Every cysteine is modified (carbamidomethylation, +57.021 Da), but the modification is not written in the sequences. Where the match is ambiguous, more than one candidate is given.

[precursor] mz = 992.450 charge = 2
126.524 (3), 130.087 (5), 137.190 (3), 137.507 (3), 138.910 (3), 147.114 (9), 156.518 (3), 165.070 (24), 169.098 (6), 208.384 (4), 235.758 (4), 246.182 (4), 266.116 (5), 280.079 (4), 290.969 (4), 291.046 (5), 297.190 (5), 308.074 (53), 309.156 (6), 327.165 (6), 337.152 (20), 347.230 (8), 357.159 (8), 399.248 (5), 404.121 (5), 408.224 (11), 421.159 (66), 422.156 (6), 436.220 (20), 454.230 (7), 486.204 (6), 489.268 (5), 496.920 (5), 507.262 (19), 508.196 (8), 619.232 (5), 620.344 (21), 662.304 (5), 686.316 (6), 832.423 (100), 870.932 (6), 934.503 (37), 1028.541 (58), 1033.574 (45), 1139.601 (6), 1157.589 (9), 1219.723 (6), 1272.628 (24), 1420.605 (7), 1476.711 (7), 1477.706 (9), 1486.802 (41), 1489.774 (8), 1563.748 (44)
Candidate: M[+15.9949]CISGFDEPVPDLCSLK
Probability correct: 0.99
Chemical formula: C84H134N20O29S3
Calculated monoisotopic mass: 1982.8788 Da
Share of listed intensity explained: 57%
Protein: tRNA-splicing endonuclease subunit Sen54 (TSEN54, Q7Z6J9)
Order taken from the database: M1-C2, G5-F6, P9-V10, P11-D12, S15-L16
Identified fragments: 147.114 y1 | 347.230 y3 | 507.262 y4 | 620.344 y5 | 832.423 y7 | 1028.541 y9 | 1157.589 y10 | 1272.628 y11 | 1476.711 y13 | 1563.748 y14 | 308.074 b2 | 421.159 b3 | 508.196 b4 | 130.087 y1-NH3 | 357.159 b3-CH4SO | 280.079 a2 | 486.204 PDLC internal | 1477.706 y13 M+1

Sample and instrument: The sample comes from Homo sapiens. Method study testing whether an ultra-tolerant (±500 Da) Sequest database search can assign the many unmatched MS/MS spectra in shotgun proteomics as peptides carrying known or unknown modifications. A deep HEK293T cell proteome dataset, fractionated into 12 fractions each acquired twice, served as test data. Experimental condition: strain: HEK293T; material: cells; method: Q Exactive, data-dependent MS/MS. Digestion protease: trypsin. Note that fragmentation was by HCD.